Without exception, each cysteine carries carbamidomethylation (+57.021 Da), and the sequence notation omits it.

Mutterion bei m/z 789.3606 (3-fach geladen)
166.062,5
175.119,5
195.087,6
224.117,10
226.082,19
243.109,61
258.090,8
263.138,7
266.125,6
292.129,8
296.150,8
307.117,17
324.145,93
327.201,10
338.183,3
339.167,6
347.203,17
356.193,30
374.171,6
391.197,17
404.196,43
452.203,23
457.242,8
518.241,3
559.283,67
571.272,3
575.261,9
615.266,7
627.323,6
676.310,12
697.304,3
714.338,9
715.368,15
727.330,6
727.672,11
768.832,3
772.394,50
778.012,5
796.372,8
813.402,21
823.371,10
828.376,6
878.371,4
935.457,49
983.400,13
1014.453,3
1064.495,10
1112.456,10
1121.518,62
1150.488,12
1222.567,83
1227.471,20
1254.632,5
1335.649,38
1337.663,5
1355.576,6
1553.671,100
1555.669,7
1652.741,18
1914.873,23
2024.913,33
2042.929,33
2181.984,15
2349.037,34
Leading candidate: WHQYVVPTKDECFTGNPCK
Match confidence: 0.99
Modified residues: only the fixed ones
Precursor error: -0.8 ppm
Share of listed intensity explained: 46%
Cleavages seen: 15 of 18
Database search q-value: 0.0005
Protein match: EGF-like domain-containing protein (NEMVEDRAFT_v1g232062, A7RNR1)
Protein's organism: Nematostella vectensis
Peaks accounted for: PC internal (258.090); YV internal (263.138); HQ internal (266.125); QY internal (292.129); a2 (296.150); b2 (324.145); PTK internal (327.201); QYV internal (391.197); y3 (404.196); b3 (452.203); y4 (518.241); PTKDE internal (571.272); y5 (575.261); b4 (615.266); y6 (676.310); b5-NH3 (697.304); b5 (714.338); y18^3 (727.330); y13-NH3^2 (768.832); b6-NH3 (796.372); b6 (813.402); y7 (823.371); y8 (983.400); y9 (1112.456); y10 (1227.471); b10 (1254.632); y11 (1355.576); y13 (1553.671); y14 (1652.741); y16 (1914.873); y17-H2O (2024.913); y17 (2042.929)

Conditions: Organism of origin: Nematostella vectensis. The peptides come from proteins digested with trypsin. The experiment used Q Exactive as its mass spectrometer. Fragment m/z values are singly charged equivalents where a charge could be assigned, and as recorded otherwise.